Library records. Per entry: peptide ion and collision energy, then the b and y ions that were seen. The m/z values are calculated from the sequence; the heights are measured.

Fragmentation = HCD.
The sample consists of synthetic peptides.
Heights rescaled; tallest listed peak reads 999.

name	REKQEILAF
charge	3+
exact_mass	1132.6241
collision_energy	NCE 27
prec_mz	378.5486
  (784.43, 126) b6
  (671.35, 202) b5
  (542.30, 129) b4
  (484.78, 46) b8²⁺
  (449.26, 73) b7²⁺
  (414.25, 538) b3
  (392.72, 266) b6²⁺
  (336.18, 140) b5²⁺
  (286.15, 66) b2
  (271.66, 32) b4²⁺
  (237.12, 110) y2
  (166.09, 999) y1

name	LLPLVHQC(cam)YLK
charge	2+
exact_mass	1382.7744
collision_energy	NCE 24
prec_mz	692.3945
  (1237.68, 9) b10
  (1157.61, 103) y9
  (1124.59, 6) b9
  (1060.56, 13) y8
  (961.53, 2) b8
  (947.48, 32) y7
  (848.41, 56) y6
  (801.50, 4) b7
  (711.35, 21) y5
  (673.44, 9) b6
  (635.85, 35) y10²⁺
  (583.29, 11) y4
  (579.31, 999) y9²⁺
  (562.80, 3) b9²⁺
  (536.38, 13) b5
  (530.78, 6) y8²⁺
  (474.24, 11) y7²⁺
  (437.31, 10) b4
  (424.71, 2) y6²⁺
  (423.26, 4) y3
  (324.23, 12) b3
  (260.20, 8) y2
  (227.18, 39) b2
  (147.11, 17) y1

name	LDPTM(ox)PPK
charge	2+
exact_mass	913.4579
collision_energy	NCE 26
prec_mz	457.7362
  (801.38, 75) y7
  (768.36, 57) b7
  (686.35, 434) y6
  (589.30, 146) y5
  (343.68, 999) y6²⁺
  (341.22, 155) y3
  (244.17, 68) y2
  (229.12, 149) b2
  (147.11, 383) y1

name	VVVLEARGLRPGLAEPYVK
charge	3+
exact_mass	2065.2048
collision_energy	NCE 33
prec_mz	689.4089
  (973.54, 29) y9
  (960.56, 302) b18²⁺
  (934.54, 78) y17²⁺
  (911.02, 736) b17²⁺
  (876.48, 44) y8
  (829.49, 111) b16²⁺
  (780.96, 999) b15²⁺
  (767.48, 121) b7
  (716.44, 122) b14²⁺
  (547.35, 63) b10²⁺
  (506.30, 148) y4
  (409.24, 20) y3
  (298.21, 32) b3
  (246.18, 180) y2
  (199.14, 107) b2
  (147.11, 343) y1

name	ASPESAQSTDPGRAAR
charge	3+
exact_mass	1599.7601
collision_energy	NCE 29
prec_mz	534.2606
  (974.41, 2) b10
  (930.48, 2) y9
  (765.37, 8) y15²⁺
  (721.85, 540) y14²⁺
  (713.83, 12) b15²⁺
  (678.31, 8) b14²⁺
  (673.33, 274) y13²⁺
  (671.30, 3) b7
  (627.37, 175) y6
  (608.81, 664) y12²⁺
  (565.29, 131) y11²⁺
  (543.24, 3) b6
  (529.77, 100) y10²⁺
  (472.20, 6) b5
  (465.74, 75) y9²⁺
  (422.23, 17) y8²⁺
  (385.17, 21) b4
  (371.70, 8) y7²⁺
  (317.19, 4) y3
  (314.19, 999) y6²⁺
  (256.13, 3) b3
  (175.12, 15) y1
  (159.08, 87) b2

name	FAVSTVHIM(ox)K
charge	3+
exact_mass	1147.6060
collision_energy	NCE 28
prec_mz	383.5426
  (930.51, 19) y8
  (831.44, 999) y7
  (744.41, 339) y6
  (643.36, 232) y5
  (544.29, 450) y4
  (506.26, 27) b5
  (501.28, 293) y9²⁺
  (465.76, 629) y8²⁺
  (416.22, 996) y7²⁺
  (407.23, 232) y3
  (372.71, 186) y6²⁺
  (322.18, 108) y5²⁺
  (318.18, 23) b3
  (294.15, 192) y2
  (272.65, 95) y4²⁺
  (219.11, 618) b2
  (147.11, 177) y1

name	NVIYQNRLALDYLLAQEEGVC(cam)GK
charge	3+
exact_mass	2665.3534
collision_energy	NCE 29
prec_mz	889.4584
  (1576.85, 118) b13
  (1481.69, 149) y13
  (1463.76, 151) b12
  (1366.67, 148) y12
  (1300.70, 470) b11
  (1227.13, 121) y21²⁺
  (1203.60, 237) y11
  (1170.59, 215) y20²⁺
  (1102.57, 79) b19²⁺
  (1090.52, 666) y10
  (1072.59, 135) b9
  (977.44, 999) y9
  (906.40, 545) y8
  (833.41, 291) y15²⁺
  (778.34, 670) y7
  (732.39, 329) b12²⁺
  (650.85, 445) b11²⁺
  (649.30, 402) y6
  (602.31, 84) y11²⁺
  (536.80, 167) b9²⁺
  (520.25, 406) y5
  (463.23, 156) y4
  (364.16, 754) y3
  (327.20, 278) b3
  (214.12, 508) b2
  (204.13, 242) y2
  (147.11, 268) y1

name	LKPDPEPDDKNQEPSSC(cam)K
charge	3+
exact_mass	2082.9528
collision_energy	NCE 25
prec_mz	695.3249
  (1404.61, 20) y12
  (1192.53, 4) y10
  (1135.56, 4) b10
  (1077.50, 9) y9
  (949.40, 14) y8
  (921.89, 999) y16²⁺
  (892.44, 15) b8
  (873.37, 32) y15²⁺
  (835.36, 4) y7
  (815.85, 308) y14²⁺
  (753.86, 23) b13²⁺
  (707.30, 12) y6
  (702.81, 71) y12²⁺
  (689.34, 17) b12²⁺
  (680.36, 3) b6
  (596.77, 46) y10²⁺
  (578.26, 58) y5
  (539.25, 11) y9²⁺
  (475.21, 4) y8²⁺
  (454.27, 37) b4
  (307.14, 4) y2
  (242.19, 193) b2
  (147.11, 3) y1